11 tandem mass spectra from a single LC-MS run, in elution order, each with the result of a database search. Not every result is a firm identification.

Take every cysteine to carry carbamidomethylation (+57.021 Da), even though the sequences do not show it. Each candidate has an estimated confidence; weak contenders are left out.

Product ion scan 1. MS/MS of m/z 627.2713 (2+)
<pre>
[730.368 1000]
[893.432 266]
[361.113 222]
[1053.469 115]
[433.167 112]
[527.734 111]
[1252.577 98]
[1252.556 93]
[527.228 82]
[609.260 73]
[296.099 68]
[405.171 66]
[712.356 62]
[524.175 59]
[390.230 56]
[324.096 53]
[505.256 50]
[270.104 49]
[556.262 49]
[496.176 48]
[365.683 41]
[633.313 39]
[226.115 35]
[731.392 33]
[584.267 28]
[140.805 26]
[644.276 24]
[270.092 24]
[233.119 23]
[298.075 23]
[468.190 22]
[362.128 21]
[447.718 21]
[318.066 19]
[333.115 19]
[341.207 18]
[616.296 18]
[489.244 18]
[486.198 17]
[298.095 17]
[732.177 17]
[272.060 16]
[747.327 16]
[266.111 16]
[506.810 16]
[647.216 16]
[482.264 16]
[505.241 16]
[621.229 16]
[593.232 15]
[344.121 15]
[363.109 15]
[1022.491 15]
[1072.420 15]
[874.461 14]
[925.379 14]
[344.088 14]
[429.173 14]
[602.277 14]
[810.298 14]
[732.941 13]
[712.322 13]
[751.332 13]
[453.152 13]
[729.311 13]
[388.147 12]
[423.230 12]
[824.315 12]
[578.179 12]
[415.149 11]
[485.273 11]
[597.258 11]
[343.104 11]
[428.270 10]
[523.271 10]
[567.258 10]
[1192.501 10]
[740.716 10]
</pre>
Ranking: {"CAELM(ox)QSLTAGG": 0.45, "none of these": 0.55}
Measured neutral mass: 1252.528 Da
What each peak is: 893.432 y9, 361.113 b3, 505.256 y6, 633.313 y7, 333.115 a3, 621.229 b5, 593.232 a5, 343.104 b3-H2O

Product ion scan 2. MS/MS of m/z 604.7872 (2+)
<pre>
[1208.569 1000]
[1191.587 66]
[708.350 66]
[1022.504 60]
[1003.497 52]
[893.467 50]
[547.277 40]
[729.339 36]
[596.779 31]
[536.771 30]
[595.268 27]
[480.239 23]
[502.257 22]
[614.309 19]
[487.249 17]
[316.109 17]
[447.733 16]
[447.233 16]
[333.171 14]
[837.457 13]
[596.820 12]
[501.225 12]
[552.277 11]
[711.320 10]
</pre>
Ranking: {"DAEGKIDFADK": 0.99}
Mods: none | Precursor error: -10.1 ppm | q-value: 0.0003 | Measured neutral mass: 1207.560 Da | Termini: one end was not made by the enzyme
What each peak is: 1208.569 precursor, 708.350 y6, 1022.504 y9, 893.467 y8, 547.277 y10^2, 729.339 b7, 595.268 y5, 480.239 y4, 614.309 b6, 316.109 b3, 447.733 y8^2 isotope, 447.233 y8^2, 333.171 y3, 501.225 b5, 711.320 b7-H2O

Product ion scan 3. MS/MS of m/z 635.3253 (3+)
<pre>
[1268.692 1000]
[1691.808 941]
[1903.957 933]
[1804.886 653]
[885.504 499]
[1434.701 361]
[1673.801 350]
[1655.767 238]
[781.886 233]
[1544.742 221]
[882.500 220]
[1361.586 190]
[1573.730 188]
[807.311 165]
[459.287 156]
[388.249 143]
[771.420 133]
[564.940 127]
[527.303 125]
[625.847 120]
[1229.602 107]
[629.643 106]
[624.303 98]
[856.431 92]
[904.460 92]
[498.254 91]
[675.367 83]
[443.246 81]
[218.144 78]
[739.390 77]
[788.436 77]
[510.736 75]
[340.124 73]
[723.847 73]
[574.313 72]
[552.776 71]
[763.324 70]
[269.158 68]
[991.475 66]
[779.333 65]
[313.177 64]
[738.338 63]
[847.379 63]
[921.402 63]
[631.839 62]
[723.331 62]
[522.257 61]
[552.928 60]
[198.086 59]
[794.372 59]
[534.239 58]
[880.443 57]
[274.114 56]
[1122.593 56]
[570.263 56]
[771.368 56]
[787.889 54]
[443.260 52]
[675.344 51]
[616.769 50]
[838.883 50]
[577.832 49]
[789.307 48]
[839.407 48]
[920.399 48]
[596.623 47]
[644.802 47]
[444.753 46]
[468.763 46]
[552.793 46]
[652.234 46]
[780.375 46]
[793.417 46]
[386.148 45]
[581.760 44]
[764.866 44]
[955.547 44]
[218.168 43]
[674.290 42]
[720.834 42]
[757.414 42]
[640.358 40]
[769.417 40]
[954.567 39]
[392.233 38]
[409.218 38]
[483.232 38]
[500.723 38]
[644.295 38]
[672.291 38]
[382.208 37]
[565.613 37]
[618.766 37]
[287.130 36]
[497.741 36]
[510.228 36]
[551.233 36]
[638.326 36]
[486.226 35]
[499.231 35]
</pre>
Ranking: unidentified
Measured neutral mass: 1902.954 Da

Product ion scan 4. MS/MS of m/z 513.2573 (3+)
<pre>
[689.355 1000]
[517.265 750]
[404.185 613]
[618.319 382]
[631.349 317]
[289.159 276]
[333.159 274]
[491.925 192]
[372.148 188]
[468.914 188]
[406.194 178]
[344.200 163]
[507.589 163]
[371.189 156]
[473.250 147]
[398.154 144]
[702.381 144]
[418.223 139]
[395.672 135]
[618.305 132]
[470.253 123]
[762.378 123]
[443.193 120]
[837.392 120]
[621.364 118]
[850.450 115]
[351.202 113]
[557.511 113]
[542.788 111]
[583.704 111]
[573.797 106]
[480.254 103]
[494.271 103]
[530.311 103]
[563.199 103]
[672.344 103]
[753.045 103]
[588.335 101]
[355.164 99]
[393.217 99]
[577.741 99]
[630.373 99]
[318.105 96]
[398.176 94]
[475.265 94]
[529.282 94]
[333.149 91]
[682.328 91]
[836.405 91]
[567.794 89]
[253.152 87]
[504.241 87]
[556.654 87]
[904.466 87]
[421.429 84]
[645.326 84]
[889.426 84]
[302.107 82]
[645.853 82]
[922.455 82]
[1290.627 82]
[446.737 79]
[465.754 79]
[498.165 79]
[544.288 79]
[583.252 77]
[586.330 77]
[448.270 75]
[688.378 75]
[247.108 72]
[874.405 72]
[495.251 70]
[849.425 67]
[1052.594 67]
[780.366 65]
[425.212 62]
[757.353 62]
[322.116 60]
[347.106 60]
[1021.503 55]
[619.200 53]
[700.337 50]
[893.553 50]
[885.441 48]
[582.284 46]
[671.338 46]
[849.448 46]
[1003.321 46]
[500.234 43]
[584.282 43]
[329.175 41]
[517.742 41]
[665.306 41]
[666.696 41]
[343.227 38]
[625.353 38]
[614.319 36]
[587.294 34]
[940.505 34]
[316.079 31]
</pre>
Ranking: {"GQGFKIAMSTLDGGR": 0.99}
Mods: none | Precursor error: -14.2 ppm | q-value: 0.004 | Measured neutral mass: 1536.750 Da | Termini: one end was not made by the enzyme
What each peak is: 517.265 y5, 404.185 y4, 618.319 y6, 631.349 b6, 289.159 y3, 507.589 precursor-NH3^3, 702.381 b7, 333.149 int QGF, 682.328 b14^2, 567.794 b11^2, 1021.503 b10, 500.234 y5-NH3, 614.319 b6-NH3

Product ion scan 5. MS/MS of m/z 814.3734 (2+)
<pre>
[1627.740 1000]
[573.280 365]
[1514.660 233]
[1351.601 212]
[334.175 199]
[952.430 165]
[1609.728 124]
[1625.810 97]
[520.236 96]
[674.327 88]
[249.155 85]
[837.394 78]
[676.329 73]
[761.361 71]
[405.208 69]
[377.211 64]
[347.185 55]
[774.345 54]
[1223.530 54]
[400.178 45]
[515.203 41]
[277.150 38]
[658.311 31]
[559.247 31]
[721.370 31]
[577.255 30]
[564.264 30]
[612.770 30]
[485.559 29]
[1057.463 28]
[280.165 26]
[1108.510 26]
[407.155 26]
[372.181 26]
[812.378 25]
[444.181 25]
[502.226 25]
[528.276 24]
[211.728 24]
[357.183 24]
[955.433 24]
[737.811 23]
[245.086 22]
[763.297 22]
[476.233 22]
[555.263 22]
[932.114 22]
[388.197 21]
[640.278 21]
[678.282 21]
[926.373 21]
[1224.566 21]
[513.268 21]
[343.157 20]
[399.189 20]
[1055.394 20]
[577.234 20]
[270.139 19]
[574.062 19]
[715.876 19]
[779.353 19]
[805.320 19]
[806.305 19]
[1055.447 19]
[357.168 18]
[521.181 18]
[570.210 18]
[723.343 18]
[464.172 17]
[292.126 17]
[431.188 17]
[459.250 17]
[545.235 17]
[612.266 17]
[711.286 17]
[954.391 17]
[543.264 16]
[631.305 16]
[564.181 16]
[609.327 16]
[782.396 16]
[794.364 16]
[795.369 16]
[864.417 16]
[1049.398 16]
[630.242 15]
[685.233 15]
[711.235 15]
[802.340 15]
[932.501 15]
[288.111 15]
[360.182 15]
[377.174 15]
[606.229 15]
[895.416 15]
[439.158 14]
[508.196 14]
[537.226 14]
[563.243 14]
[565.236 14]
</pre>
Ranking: {"IYGADGVDYTPEAD(me)K": 0.85, "none of these": 0.15}
Mods: methylation on D14 | Precursor error: -5.6 ppm | Measured neutral mass: 1626.732 Da
What each peak is: 1627.740 precursor, 573.280 y5, 1514.660 y14, 1351.601 y13, 334.175 b3, 952.430 y8, 520.236 b5, 674.327 y6, 249.155 a2, 837.394 y7, 676.329 b7, 405.208 b4, 347.185 y3, 1223.530 y11, 277.150 b2, 658.311 b7-H2O, 559.247 b6-H2O, 577.255 b6, 1108.510 y10, 407.155 int YGAD, 502.226 b5-H2O, 476.233 y4, 555.263 y5-H2O, 343.157 int ADGV, 1055.447 b10, 292.126 int YGA, 612.266 y11^2

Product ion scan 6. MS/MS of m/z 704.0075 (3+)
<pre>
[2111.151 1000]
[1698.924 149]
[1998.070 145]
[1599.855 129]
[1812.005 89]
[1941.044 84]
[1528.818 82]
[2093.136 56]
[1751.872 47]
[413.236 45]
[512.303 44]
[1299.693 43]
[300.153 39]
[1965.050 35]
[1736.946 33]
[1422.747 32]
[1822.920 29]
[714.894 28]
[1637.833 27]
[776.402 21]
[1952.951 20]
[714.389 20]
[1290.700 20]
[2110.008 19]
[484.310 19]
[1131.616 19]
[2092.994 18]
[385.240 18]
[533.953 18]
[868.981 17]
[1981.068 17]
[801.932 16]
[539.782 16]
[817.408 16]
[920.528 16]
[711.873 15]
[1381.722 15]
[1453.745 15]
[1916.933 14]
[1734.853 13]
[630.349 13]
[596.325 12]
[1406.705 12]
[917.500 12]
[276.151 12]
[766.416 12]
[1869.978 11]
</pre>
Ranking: {"SAEANSQYQVDTVKAELEK": 0.90}
Mods: none | Precursor error: -10.4 ppm | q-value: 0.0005 | Measured neutral mass: 2109.001 Da | Termini: one end was not made by the enzyme
What each peak is: 1751.872 y15, 1422.747 y12, 1822.920 y16, 1637.833 y14, 2110.008 precursor, 1131.616 y10, 711.873 y12^2, 1734.853 y15-NH3, 630.349 y11^2, 276.151 y2

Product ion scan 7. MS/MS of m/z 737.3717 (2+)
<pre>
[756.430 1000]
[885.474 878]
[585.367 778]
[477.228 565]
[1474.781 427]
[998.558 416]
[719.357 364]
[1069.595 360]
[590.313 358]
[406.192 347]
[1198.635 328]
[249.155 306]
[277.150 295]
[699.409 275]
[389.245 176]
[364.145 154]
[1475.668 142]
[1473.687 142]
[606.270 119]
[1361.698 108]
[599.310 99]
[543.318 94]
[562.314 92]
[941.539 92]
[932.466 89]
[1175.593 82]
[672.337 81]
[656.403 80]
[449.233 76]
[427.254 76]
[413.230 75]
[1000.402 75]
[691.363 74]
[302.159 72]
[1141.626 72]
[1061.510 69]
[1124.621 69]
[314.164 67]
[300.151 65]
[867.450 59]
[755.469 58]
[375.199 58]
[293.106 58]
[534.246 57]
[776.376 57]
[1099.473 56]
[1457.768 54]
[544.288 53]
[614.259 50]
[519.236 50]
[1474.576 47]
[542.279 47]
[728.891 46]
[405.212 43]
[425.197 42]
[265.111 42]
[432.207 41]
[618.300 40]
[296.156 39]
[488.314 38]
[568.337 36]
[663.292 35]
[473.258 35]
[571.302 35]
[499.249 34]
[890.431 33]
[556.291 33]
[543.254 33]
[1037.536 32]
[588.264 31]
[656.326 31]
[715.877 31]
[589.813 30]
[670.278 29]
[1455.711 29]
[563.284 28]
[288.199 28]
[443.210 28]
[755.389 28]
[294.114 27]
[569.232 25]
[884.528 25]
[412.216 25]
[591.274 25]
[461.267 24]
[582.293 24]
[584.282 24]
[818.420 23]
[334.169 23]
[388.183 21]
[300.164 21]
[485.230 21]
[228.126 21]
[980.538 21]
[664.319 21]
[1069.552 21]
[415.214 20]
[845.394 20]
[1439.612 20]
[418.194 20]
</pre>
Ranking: unidentified
Measured neutral mass: 1472.729 Da

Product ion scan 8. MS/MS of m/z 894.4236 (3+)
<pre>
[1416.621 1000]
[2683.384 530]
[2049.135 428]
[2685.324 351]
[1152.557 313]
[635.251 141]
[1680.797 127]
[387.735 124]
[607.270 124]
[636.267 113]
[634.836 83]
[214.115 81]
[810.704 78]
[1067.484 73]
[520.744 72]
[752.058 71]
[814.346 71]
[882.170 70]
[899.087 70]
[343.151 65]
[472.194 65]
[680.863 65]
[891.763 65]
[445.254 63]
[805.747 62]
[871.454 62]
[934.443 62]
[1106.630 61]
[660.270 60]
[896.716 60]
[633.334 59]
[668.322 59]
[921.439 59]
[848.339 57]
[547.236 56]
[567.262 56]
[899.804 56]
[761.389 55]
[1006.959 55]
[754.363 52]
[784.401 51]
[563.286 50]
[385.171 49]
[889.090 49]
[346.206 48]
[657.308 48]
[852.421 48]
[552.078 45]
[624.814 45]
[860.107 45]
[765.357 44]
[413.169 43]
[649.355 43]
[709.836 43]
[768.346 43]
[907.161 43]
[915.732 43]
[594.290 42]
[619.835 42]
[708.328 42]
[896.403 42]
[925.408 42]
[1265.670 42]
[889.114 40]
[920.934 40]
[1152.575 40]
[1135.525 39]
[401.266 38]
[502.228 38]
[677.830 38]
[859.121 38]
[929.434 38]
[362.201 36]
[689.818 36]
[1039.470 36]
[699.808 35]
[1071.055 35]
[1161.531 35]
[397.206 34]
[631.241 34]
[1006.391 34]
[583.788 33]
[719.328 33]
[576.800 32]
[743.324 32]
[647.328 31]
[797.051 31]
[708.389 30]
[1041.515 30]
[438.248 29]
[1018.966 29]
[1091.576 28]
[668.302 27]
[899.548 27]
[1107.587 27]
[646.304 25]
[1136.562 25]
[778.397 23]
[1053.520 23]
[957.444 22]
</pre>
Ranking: no peptide assigned
Measured neutral mass: 2680.249 Da

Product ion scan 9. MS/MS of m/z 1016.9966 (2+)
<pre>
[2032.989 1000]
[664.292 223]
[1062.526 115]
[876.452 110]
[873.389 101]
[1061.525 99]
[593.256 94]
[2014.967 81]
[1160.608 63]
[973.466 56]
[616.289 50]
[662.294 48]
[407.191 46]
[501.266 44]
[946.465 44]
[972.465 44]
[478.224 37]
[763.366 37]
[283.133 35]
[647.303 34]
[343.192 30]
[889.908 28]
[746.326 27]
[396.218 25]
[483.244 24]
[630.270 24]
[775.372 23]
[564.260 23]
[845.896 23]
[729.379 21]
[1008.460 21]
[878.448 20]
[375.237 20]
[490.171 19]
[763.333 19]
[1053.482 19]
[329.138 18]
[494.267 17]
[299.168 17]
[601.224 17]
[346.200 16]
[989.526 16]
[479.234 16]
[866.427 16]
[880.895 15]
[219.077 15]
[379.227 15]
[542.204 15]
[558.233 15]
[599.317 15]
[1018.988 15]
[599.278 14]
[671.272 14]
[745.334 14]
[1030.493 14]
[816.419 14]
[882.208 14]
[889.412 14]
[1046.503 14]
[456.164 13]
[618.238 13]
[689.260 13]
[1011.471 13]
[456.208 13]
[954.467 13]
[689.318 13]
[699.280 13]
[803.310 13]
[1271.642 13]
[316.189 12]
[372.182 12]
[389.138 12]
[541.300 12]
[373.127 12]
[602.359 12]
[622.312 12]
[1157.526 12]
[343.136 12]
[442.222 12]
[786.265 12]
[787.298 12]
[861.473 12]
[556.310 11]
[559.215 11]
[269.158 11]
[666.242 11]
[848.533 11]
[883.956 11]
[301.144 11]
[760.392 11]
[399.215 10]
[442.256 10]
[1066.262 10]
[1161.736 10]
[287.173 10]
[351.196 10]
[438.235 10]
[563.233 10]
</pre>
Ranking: {"AAISASDEQVGQLVADAMEK": 0.99}
Mods: none | Precursor error: +0.2 ppm | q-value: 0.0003 | Measured neutral mass: 2031.979 Da | Termini: one end was not made by the enzyme
What each peak is: 664.292 y6, 1062.526 y10 isotope, 876.452 y8, 873.389 b9, 1061.525 y10, 593.256 y5, 1160.608 y11, 616.289 b7, 407.191 y3, 501.266 b6, 972.465 b10, 478.224 y4, 763.366 y7, 343.192 b4, 889.908 y17^2 isotope, 746.326 y7-NH3, 396.218 b5-H2O, 483.244 b6-H2O, 845.896 y16^2, 1008.460 precursor-NH3^2, 299.168 int GQL, 880.895 y17-NH3^2, 745.334 b8, 889.412 y17^2, 1011.471 b11-H2O, 954.467 b10-H2O, 1271.642 y12-NH3, 1157.526 b12

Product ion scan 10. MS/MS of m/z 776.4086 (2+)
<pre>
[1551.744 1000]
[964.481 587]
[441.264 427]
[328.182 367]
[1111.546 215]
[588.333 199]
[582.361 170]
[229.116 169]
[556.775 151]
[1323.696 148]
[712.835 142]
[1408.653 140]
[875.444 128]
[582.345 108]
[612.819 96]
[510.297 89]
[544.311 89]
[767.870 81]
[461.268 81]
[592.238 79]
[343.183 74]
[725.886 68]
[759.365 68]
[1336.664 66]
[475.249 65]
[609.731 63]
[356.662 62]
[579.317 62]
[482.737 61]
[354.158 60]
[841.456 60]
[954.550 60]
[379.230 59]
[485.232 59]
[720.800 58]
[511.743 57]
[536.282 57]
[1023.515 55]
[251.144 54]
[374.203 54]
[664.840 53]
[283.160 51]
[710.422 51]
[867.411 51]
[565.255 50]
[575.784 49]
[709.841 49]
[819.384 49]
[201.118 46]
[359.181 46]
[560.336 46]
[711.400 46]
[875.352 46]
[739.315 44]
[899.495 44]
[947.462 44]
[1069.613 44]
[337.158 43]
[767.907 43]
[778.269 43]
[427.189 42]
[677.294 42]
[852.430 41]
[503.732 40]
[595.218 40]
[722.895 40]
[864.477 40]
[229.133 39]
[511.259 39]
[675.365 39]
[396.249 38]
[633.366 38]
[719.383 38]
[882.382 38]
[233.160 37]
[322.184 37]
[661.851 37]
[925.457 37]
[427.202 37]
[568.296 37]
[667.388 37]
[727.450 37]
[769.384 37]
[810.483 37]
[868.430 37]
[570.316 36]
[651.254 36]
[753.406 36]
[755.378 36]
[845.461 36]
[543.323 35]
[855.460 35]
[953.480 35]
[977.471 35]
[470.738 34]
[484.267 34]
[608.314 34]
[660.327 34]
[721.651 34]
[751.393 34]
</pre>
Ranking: {"DIVIFPDNQHIAVA": 0.75, "none of these": 0.25}
Measured neutral mass: 1550.803 Da
What each peak is: 964.481 y9, 441.264 b4, 328.182 b3, 1111.546 y10, 588.333 b5, 229.116 b2, 1323.696 y12, 612.819 y11^2, 510.297 y5, 592.238 int PDNQH, 482.737 y9^2, 867.411 y8, 201.118 a2, 560.336 a5, 947.462 y9-NH3, 767.907 precursor-NH3^2, 322.184 int HIA, 667.388 b6-H2O, 570.316 b5-H2O

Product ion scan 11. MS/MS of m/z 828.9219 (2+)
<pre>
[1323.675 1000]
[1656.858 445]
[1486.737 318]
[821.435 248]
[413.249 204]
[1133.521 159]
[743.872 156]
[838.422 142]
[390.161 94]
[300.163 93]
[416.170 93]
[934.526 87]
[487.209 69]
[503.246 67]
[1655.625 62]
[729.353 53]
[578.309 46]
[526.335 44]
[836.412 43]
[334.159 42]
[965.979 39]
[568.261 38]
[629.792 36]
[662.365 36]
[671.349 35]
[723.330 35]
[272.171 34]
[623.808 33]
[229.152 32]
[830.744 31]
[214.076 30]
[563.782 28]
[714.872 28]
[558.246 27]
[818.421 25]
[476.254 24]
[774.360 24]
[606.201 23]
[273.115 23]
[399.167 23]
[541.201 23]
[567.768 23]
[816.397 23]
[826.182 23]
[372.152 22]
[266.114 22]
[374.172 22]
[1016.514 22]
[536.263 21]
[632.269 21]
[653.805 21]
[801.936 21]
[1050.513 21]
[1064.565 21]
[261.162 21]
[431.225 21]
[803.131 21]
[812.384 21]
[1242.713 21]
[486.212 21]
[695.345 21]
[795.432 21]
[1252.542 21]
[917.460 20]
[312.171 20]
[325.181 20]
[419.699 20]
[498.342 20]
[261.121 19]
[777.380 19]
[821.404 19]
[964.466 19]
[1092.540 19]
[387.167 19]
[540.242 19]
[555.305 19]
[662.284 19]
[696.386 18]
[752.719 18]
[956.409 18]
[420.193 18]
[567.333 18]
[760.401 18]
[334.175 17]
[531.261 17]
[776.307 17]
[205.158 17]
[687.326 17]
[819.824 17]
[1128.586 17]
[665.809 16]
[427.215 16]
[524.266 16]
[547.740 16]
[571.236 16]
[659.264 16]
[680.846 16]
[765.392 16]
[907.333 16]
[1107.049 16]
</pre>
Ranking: {"GIYPYEIPSIEFTK": 0.50, "none of these": 0.50}
Measured neutral mass: 1655.829 Da
What each peak is: 1323.675 y11, 1486.737 y12, 821.435 y7, 743.872 y12^2, 390.161 int PYE, 934.526 y8, 503.246 int PYEI, 836.412 b7, 723.330 b6, 372.152 int PYE-H2O, 431.225 b4, 334.175 b3, 687.326 int PYEIPS, 427.215 int EIPS, 524.266 y4

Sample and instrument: Protease for the digest: trypsin.